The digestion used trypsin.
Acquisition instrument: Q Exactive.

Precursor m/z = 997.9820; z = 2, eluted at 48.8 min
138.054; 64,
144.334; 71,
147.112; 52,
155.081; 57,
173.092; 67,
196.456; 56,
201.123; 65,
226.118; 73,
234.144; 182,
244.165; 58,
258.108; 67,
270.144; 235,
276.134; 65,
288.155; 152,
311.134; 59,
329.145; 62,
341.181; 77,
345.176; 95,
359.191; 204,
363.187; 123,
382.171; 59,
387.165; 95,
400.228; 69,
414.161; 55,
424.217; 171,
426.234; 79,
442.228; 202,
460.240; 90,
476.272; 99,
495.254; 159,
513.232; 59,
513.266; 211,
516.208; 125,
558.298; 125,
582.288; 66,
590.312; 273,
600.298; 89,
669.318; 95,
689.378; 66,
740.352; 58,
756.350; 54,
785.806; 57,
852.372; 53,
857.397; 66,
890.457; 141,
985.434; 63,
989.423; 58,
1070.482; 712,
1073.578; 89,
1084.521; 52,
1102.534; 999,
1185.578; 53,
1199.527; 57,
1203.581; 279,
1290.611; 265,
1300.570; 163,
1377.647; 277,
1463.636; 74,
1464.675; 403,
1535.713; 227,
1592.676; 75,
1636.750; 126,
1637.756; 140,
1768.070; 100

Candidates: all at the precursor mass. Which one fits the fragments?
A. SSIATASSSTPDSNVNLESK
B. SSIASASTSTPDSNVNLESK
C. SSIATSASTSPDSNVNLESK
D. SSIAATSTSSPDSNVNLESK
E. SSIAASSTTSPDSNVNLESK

Answer A: SSIATASSSTPDSNVNLESK. Matched b and y ions stand at 17 for A, 13 for B, 15 for C, 13 for D and 12 for E.

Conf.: 0.99
Marked peaks: 147.112 [y1] | 155.081 [int. AT-H2O] | 173.092 [int. AT] | 201.123 [int. SI] | 234.144 [y2] | 270.144 [b3-H2O] | 288.155 [b3] | 341.181 [b4-H2O] | 345.176 [y3-H2O] | 359.191 [b4] | 363.187 [y3] | 414.161 [int. PDSN] | 442.228 [b5-H2O] | 460.240 [b5] | 476.272 [y4] | 513.232 [int. PDSNV] | 513.266 [b6-H2O] | 590.312 [y5] | 600.298 [b7-H2O] | 689.378 [y6] | 890.457 [y8] | 1084.521 [y10-H2O] | 1102.534 [y10] | 1185.578 [y11-H2O] | 1203.581 [y11] | 1290.611 [y12] | 1377.647 [y13] | 1464.675 [y14] | 1535.713 [y15] | 1636.750 [y16] | 1637.756 [y16+i]